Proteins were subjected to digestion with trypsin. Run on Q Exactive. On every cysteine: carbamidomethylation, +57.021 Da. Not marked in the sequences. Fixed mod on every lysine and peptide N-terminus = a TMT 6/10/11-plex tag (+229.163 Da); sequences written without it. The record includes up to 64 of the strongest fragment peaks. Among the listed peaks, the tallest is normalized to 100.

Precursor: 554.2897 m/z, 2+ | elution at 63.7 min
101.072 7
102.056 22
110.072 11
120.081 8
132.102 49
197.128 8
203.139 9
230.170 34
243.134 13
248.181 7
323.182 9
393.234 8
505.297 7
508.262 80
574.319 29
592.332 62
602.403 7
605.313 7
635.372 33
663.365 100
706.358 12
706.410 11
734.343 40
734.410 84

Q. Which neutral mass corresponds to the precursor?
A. Applying (m/z − 1.00728) × 2 yields 1106.565 Da.

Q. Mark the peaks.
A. 132.102 (y1 +L) | 393.234 (b1 +Y) | 508.262 (b2 +D) | 605.313 (b3 +P) | 243.134 (y2-H2O) | 102.056 (imm(E)) | 230.170 (whole tag)

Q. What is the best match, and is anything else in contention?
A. YDPELEL 98%

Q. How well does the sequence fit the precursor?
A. theoretical_mz=554.2922; error=-4.5 ppm.

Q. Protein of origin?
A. Transgelin (tagln, A0A8M9QHD6), residues 29 to 35.